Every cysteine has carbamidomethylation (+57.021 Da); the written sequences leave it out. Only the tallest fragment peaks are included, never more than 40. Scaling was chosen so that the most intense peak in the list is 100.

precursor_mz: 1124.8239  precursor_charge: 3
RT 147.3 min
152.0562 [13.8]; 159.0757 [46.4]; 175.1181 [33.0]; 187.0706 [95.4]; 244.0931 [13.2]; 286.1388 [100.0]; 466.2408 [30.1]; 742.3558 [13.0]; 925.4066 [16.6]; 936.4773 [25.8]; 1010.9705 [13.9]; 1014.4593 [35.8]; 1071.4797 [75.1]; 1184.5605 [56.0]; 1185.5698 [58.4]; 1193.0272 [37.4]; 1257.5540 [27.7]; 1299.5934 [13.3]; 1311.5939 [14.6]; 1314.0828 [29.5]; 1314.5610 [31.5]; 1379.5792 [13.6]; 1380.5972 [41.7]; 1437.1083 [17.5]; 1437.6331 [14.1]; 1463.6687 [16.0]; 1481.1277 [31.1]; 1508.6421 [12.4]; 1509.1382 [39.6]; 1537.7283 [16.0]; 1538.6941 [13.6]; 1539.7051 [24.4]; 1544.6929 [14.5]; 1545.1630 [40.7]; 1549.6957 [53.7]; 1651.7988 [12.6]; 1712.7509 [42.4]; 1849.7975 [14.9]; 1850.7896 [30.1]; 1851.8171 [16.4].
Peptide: DAVAGSNMNEGGSYGIHYSYDLGGGASFEAGYR
ID confidence: 90%
Error: +2.2 ppm
Intensity explained: 72%
Backbone bonds with an ion: 15 of 32
Taxon: Ruegeria pomeroyi
Neutral mass: 3371.450 Da
Order not shown by the fragments: D1-A2, G5-N7, N9-I16, S19-Y20, G24-S27, F28-E29, A30-Y32
Peak assignments: 159.0757 (a2), 175.1181 (y1), 187.0706 (b2), 244.0931 (int(NE)), 286.1388 (b3), 466.2408 (y4), 742.3558 (y6), 925.4066 (y17++), 1014.4593 (y10), 1071.4797 (y11), 1184.5605 (y12), 1185.5698 (y12 isotope), 1299.5934 (y13), 1314.0828 (y25++), 1379.5792 (y26++), 1380.5972 (b28-H2O++), 1481.1277 (b30-NH3++), 1508.6421 (y29++), 1509.1382 (b31-H2O++), 1549.6957 (y15), 1712.7509 (y16), 1849.7975 (y17), 1850.7896 (y17 isotope)

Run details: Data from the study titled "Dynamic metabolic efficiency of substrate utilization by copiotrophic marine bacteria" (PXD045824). The study covers Alteromonas macleodii and Ruegeria pomeroyi DSS-3. Sample details: strain: DSS-3; material: cells; medium: glucose + acetate. The peptides come from proteins digested with trypsin. The data come from Orbitrap Fusion.